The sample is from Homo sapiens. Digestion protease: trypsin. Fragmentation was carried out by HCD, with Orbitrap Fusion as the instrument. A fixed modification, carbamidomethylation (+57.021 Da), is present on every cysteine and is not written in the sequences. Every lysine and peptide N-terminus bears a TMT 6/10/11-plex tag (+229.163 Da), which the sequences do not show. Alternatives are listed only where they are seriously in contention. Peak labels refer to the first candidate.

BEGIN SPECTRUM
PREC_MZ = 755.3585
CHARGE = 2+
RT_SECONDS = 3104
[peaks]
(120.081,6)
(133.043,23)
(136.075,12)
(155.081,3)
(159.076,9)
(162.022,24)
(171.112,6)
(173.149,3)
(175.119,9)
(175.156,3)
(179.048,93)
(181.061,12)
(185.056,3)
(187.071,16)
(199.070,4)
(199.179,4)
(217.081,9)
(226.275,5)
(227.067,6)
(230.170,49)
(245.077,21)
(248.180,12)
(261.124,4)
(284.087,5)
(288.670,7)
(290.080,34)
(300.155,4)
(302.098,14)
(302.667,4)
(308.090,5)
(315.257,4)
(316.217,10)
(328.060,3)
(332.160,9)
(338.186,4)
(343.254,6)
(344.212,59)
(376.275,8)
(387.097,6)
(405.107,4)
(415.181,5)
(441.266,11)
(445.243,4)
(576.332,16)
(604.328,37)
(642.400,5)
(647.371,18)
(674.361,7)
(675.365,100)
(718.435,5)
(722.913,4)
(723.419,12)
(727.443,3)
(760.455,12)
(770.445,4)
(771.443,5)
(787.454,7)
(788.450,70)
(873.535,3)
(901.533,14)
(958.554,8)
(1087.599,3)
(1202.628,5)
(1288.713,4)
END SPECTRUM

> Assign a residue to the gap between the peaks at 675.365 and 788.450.
The gap is 113.085, which matches leucine or isoleucine (L/I), residue mass 113.084.

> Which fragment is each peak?
133.043 [imm(C(cam))], 136.075 [imm(Y)], 159.076 [int GE-CO], 171.112 [int LG], 179.048 [y1+], 187.071 [int GE], 217.081 [int ED-CO], 227.067 [int ED-H2O], 230.170 [tag ion], 245.077 [int ED], 261.124 [int PY], 284.087 [int GED-H2O], 290.080 [y2-H2O+], 300.155 [int LGE], 302.098 [int GED], 308.090 [y2+], 316.217 [a1+], 332.160 [int PYA], 344.212 [b1+], 405.107 [y3-H2O+], 415.181 [int LGED], 441.266 [b2+], 445.243 [int PYAL], 576.332 [a3+], 604.328 [b3+], 647.371 [a4+], 675.365 [b4+], 760.455 [a5+], 770.445 [b5-H2O+], 788.450 [b5+], 873.535 [a6+], 901.533 [b6+], 958.554 [b7+], 1087.599 [b8+], 1202.628 [b9+]

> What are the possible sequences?
#1 NPYALLGEDEC, probability 0.99

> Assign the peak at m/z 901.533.
m/z 901.533: b6+, the first 6 residues (NPYALL), charge 1+.